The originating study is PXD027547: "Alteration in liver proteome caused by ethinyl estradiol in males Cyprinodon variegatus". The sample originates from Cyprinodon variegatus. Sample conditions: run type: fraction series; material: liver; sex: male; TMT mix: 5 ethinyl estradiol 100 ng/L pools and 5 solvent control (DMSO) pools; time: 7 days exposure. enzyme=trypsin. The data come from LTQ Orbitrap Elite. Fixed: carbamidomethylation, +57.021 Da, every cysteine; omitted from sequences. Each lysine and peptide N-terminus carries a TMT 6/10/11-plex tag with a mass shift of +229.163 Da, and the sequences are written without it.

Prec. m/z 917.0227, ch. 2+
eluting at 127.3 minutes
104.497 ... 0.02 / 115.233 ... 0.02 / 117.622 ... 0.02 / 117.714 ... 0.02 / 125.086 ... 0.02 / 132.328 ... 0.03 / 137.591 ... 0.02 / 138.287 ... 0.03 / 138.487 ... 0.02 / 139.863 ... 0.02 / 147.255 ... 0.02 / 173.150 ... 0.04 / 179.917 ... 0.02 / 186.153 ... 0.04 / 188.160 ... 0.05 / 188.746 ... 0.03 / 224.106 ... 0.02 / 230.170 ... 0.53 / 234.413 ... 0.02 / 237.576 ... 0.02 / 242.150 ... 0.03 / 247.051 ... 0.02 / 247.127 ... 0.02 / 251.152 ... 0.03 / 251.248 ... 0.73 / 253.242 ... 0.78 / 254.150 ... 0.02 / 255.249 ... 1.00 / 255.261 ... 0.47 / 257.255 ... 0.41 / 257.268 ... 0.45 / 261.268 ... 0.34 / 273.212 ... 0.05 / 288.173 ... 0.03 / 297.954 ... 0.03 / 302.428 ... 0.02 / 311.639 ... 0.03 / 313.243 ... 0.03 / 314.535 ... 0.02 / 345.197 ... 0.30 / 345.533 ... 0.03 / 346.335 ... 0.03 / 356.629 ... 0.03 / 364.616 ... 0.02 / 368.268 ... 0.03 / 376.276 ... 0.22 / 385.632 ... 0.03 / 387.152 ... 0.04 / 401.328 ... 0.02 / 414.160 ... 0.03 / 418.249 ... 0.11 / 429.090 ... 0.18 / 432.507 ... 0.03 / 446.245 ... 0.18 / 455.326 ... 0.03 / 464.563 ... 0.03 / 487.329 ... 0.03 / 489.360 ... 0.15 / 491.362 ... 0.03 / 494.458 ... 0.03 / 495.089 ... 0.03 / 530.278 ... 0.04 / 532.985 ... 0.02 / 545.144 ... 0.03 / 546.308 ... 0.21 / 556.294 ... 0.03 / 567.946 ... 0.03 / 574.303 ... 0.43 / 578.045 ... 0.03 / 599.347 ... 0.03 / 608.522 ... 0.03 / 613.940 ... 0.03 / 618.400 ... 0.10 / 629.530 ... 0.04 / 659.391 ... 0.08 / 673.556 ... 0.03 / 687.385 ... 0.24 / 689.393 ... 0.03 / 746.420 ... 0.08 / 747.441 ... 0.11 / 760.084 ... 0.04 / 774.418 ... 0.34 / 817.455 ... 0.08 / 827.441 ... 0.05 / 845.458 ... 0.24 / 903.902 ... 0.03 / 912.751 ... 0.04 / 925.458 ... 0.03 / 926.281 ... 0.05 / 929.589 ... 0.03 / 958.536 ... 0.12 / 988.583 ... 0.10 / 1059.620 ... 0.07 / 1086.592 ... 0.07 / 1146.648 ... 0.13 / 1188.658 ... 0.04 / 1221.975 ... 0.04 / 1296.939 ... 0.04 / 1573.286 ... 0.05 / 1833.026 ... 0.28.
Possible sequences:
- DTQLSALQEELK [0.99]
PTMs: only the fixed ones
Monoisotopic mass: 1832.0297 Da
Error: +0.6 ppm
Intensity explained: 40%
Backbone bonds with an ion: 11 of 11
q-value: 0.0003
Neutral mass: 1832.031 Da
Order not fixed by the main ion series: none
Peak assignments: 230.170 [tag ion], 345.197 [b1], 376.276 [y1], 387.152 [internal-QEE], 418.249 [a2], 446.245 [b2], 489.360 [y2], 546.308 [a3], 556.294 [b3-H2O], 574.303 [b3], 618.400 [y3], 659.391 [a4], 687.385 [b4], 746.420 [a5], 747.441 [y4], 774.418 [b5], 817.455 [a6], 827.441 [b6-H2O], 845.458 [b6], 958.536 [b7], 988.583 [y6], 1059.620 [y7], 1086.592 [b8], 1146.648 [y8], 1833.026 [p]